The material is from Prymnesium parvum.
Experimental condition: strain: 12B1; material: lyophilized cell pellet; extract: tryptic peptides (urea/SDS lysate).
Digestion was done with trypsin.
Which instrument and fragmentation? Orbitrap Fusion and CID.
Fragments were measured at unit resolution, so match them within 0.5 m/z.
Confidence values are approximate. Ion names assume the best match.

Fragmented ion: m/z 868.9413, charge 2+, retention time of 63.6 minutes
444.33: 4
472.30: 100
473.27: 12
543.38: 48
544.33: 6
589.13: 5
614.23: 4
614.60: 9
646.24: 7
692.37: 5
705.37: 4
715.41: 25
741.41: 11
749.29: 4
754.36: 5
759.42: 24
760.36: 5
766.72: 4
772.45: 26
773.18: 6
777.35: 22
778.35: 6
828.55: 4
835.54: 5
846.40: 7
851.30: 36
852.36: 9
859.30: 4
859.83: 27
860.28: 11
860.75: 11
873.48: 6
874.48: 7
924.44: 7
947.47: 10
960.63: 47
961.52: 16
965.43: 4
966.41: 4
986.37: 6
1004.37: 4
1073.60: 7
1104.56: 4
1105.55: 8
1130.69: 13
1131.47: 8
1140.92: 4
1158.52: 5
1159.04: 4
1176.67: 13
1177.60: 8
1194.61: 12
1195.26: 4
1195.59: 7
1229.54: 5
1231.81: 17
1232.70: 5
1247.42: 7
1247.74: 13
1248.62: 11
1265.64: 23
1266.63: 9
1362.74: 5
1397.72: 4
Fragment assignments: y4 472.30; y5 +A 543.38; y6 +A 614.60; y7 +T 715.41; y8 +G 772.45; y9 +T 873.48; y10 +S 960.63; y11 +I 1073.60; y12 +G 1130.69; y13 +T 1231.81; b8 777.35; b10 +ST 965.43; b13 +GTA 1194.61; b14 +A 1265.64; y8-H2O 754.36; b7-H2O 646.24; b8-H2O 759.42; b9-H2O 846.40; b10-H2O 947.47; b12-H2O 1105.55; b13-H2O 1176.67; precursor-H2O++ 859.83; y4 isotope 473.27; y5 isotope 544.33; b8 isotope 778.35; y10 isotope 961.52; b13-H2O isotope 1177.60; y13 isotope 1232.70; b14 isotope 1266.63
Proposed sequence: TTATMTGISTGTAAPISR
Assignment confidence: very high, 99%
Modified residues: none; Chemical formula: C71H125N21O27S; Theoretical neutral mass: 1735.8774 Da; Mass error: -5.4 ppm; Intensity explained: 68%; Cleavages seen: 10 of 17; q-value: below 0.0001; From protein: Cilia- and flagella-associated protein 206 (AB1Y20_001797, A0AB34KDG3)